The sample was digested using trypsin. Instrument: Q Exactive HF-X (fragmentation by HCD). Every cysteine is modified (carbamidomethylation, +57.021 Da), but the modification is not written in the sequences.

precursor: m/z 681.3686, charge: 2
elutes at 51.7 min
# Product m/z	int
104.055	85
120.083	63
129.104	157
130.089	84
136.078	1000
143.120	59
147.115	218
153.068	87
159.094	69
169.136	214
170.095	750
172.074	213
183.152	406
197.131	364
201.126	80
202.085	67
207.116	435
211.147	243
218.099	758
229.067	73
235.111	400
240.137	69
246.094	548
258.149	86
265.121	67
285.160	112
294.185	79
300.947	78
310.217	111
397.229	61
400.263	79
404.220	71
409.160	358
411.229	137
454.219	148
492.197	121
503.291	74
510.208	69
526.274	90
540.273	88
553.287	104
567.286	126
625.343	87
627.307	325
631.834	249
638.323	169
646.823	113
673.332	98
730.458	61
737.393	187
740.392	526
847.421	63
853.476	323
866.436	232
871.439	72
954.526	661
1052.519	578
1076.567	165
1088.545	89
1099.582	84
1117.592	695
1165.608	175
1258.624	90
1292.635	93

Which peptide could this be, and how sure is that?
1. VPIWEVAYQEK - very strong, 99%

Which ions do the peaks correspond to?
ion	m/z
y1-H2O	129.104
y1-NH3	130.089
imm Y	136.078
y1	147.115
imm W	159.094
a2	169.136
b2	197.131
y2-H2O	258.149
b3	310.217
int. PIW	397.229
y3	404.220
int. PIWE	526.274
y4	567.286
b5	625.343
y10++	631.834
y5	638.323
y6	737.393
y7	866.436
y8	1052.519
y9	1165.608
Looks chimeric with: NMYTIISETYK (2+), giving b2 246.094, b3 409.160, y3 411.229, b4 510.208, y4 540.273, y5 627.307, y6 740.392, y7 853.476, y8 954.526, y9 1117.592